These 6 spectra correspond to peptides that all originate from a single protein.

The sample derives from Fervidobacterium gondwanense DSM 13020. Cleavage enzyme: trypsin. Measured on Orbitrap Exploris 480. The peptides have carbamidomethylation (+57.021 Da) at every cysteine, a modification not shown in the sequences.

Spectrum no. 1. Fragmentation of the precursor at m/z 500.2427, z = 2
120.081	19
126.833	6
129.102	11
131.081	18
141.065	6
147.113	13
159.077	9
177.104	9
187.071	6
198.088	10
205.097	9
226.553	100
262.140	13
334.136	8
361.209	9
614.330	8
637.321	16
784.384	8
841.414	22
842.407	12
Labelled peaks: 147.113 (y1 +K), 262.140 (y2 +D), 361.209 (y3 +V), 637.321 (y5 +EF), 784.384 (y6 +F), 841.414 (y7 +G), 159.077 (b2 +GT), 129.102 (y1-H2O), 141.065 (b2-H2O), 198.088 (b3-H2O), 131.081 (a2), 177.104 (internal-GF-CO), 205.097 (internal-GF), 120.081 (immonium F)
Call: GTGFEFVDK
Est. probability: 99%

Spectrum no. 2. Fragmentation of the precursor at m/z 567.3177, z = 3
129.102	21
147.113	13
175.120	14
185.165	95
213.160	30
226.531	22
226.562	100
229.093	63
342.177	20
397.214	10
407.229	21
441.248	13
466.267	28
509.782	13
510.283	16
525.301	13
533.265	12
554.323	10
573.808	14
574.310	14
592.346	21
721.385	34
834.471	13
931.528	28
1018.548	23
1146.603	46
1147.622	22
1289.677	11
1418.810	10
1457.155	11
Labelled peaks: 147.113 (y1 +K), 407.229 (y3 +PY), 592.346 (y5 +GK), 721.385 (y6 +E), 834.471 (y7 +L), 931.528 (y8 +P), 466.267 (y8²⁺), 1018.548 (y9 +S), 509.782 (y9²⁺), 1146.603 (y11 +GA), 573.808 (y11²⁺), 213.160 (b2 +VI), 441.248 (b4 +NN), 554.323 (b5 +I), 129.102 (y1-H2O), 1147.622 (b12-H2O), 185.165 (a2), 229.093 (internal-NN), 342.177 (internal-INN), 525.301 (internal-PLEGK), 510.283 (y9²⁺ 13C), 574.310 (y11²⁺ 13C)
Call: VINNIGASPLEGKPYK
Est. probability: 99%

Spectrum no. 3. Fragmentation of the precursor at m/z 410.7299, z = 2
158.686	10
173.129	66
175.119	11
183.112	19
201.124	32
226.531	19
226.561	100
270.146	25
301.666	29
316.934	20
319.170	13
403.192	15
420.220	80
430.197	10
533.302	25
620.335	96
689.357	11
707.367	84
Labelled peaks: 175.119 (y1 +R), 319.170 (y3 +SG), 420.220 (y4 +T), 533.302 (y5 +I), 620.335 (y6 +S), 707.367 (y7 +S), 201.124 (b2 +LS), 403.192 (y4-NH3), 301.666 (y6-H2O²⁺), 689.357 (y7-H2O), 183.112 (b2-H2O), 270.146 (b3-H2O), 173.129 (a2)
Call: LSSITSGR
Est. probability: 99%

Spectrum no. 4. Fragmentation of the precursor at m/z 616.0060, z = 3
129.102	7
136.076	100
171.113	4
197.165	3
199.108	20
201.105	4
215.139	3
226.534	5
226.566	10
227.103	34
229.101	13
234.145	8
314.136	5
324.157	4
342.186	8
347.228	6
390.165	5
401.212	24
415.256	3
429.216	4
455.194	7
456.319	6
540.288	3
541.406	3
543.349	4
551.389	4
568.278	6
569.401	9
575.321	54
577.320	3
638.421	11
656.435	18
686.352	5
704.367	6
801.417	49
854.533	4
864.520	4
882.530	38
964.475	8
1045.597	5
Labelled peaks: 234.145 (y2 +SK), 347.228 (y3 +I), 575.321 (y5 +PM), 704.367 (y6 +E), 801.417 (y7 +P), 401.212 (y7²⁺), 964.475 (y8 +Y), 456.319 (b4), 569.401 (b5 +I), 656.435 (b6 +S), 882.530 (b8 +PE), 1045.597 (b9 +Y), 129.102 (y1-H2O), 686.352 (y6-H2O), 551.389 (b5-H2O), 638.421 (b6-H2O), 864.520 (b8-H2O), 541.406 (a5), 854.533 (a8), 199.108 (internal-PE-CO), 201.105 (internal-PM-CO), 215.139 (internal-LT), 227.103 (internal-PE), 229.101 (internal-PM), 314.136 (internal-SPE), 324.157 (internal-PEP), 342.186 (internal-PMI), 390.165 (internal-PEY), 415.256 (internal-TIIS), 429.216 (internal-PMIS), 455.194 (internal-PEPM), 568.278 (internal-PEPMI), 136.076 (immonium Y)
Call: KLTIISPEYPEPMISK
Est. probability: 99%

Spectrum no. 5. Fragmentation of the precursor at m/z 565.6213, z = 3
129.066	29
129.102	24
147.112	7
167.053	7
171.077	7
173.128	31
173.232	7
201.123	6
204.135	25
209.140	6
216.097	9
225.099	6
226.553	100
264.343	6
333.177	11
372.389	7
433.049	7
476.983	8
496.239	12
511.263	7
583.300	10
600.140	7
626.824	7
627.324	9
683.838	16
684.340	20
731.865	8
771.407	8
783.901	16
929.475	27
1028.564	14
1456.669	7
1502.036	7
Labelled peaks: 147.112 (y1 +K), 204.135 (y2 +G), 333.177 (y3 +E), 496.239 (y4 +Y), 771.407 (y6 +FK), 929.475 (y8 +GT), 583.300 (y10²⁺ +HV), 626.824 (y11²⁺ +S), 683.838 (y12²⁺ +N), 783.901 (y14²⁺ +SI), 129.066 (b2 +GA), 216.097 (b3 +S), 129.102 (y1-H2O), 731.865 (y13-NH3²⁺), 627.324 (y11²⁺ 13C), 684.340 (y12²⁺ 13C)
Call: GASINSHVGTFKYEGK
Est. probability: 99%

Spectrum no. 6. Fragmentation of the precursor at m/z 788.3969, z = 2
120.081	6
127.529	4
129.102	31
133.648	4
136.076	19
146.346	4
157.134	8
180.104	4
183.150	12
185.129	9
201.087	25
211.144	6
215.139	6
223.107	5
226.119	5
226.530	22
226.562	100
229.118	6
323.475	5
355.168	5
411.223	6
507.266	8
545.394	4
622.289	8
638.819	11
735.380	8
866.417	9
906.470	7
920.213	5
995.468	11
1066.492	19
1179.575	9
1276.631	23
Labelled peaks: 507.266 (y4), 622.289 (y5 +D), 735.380 (y6 +L), 866.417 (y7 +M), 995.468 (y8 +E), 1066.492 (y9 +A), 1179.575 (y10 +L), 1276.631 (y11 +P), 638.819 (y11²⁺), 201.087 (b2 +AE), 411.223 (internal-PLAE), 120.081 (immonium F)
Call: AEVPLAEMLDFQGR
Est. probability: 99%

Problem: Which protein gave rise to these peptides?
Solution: Elongation factor G (SAMN02745226_00200, A0A1M7RV98).

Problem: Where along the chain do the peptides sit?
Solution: GASINSHVGTFKYEGK (49-64), VINNIGASPLEGKPYK (259-274), KLTIISPEYPEPMISK (379-394), GTGFEFVDK (503-511), AEVPLAEMLDFQGR (629-642), LSSITSGR (643-650).

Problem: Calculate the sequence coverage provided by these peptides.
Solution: 12%, that is 79 of 685 residues.